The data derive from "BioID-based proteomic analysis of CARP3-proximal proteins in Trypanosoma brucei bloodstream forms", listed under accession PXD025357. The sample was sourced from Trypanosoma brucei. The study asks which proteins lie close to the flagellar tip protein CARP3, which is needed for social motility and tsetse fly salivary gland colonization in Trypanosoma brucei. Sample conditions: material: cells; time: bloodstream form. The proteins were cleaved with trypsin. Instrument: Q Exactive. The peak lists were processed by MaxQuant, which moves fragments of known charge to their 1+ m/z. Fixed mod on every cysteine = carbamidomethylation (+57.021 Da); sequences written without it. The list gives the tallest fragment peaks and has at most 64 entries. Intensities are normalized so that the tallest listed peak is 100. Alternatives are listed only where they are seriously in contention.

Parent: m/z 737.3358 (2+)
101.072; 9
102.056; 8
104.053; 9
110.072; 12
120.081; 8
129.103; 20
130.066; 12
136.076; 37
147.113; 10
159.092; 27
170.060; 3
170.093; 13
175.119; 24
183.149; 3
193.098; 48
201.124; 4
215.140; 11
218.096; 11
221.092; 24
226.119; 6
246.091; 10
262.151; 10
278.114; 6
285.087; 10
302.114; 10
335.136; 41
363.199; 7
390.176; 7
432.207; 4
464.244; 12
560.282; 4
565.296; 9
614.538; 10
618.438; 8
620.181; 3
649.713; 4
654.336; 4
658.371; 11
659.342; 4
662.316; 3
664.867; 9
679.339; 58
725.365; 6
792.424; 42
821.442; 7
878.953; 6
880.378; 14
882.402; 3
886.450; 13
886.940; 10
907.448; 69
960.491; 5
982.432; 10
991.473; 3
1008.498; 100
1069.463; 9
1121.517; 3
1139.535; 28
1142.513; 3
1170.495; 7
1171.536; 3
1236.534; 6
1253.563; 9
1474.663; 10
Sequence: GYNMTDINTTSTR - secure
Monoisotopic mass: 1472.6566 Da | Mass error: +0.3 ppm | Bond coverage: 10 of 12 | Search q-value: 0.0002 | Residues the ladder does not order: G1-Y2, S11-T12
Peaks accounted for:
- y9, 1008.498
- y8, 907.448
- y6, 679.339
- a2, 193.098
- y7, 792.424
- b3, 335.136
- imm Y, 136.076
- y10, 1139.535
- y1, 175.119
- b2, 221.092
- y4, 464.244
- int NM-CO, 218.096
- int NM, 246.091
- imm M, 104.053
- y5, 565.296
- y3, 363.199
- int YN, 278.114
- y9-NH3, 991.473
- y6-NH3, 662.316
- y10-H2O, 1121.517